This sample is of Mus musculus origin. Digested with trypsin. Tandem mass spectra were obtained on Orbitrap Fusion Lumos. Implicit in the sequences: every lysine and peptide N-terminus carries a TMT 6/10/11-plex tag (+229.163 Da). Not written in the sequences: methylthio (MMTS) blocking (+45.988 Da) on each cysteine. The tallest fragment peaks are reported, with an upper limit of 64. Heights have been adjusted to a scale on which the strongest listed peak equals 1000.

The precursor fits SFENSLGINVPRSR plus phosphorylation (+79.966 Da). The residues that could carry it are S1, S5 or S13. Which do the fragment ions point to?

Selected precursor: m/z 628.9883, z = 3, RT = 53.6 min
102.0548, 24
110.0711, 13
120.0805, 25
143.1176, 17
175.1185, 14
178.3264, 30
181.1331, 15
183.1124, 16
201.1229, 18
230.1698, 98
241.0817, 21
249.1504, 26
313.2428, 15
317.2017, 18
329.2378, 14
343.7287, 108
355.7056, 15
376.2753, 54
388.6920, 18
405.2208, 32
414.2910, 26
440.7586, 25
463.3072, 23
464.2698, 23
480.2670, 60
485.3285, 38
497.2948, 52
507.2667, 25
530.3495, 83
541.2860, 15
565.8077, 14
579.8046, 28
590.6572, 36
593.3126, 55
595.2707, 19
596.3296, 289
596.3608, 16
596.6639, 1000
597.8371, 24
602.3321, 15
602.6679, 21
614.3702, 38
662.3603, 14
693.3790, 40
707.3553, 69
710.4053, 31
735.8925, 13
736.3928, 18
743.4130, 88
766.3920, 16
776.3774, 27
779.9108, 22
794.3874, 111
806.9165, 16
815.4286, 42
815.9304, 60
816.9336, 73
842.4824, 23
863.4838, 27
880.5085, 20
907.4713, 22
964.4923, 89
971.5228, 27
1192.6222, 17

Putting the modification on S13 matches b5 at 794.3874, b6 at 907.4713 and b7 at 964.4923; putting it on S5 does not. b4 at 707.3553, b5 at 794.3874 and b7 at 964.4923 can be matched with the modification on S13, but not with it on S1. The modified residue is S13: SFENSLGINVPRS(ph)R.

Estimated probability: 0.99
Peak identities: 102.0548 immonium E; 120.0805 immonium F; 175.1185 y1; 230.1698 cleaved tag; 249.1504 y4-98^2; 317.2017 b1; 355.7056 y6-98^2; 440.7586 y8-98^2; 464.2698 b2; 497.2948 y4-98; 593.3126 b3; 595.2707 y4; 596.3296 precursor-98^3; 596.3608 y5-98; 597.8371 y11-98^2; 662.3603 y12-98^2; 707.3553 b4; 710.4053 y6-98; 735.8925 y13-98^2; 736.3928 y13-98^2 13C; 766.3920 a5; 776.3774 b5-18; 794.3874 b5; 880.5085 y8-98; 907.4713 b6; 964.4923 b7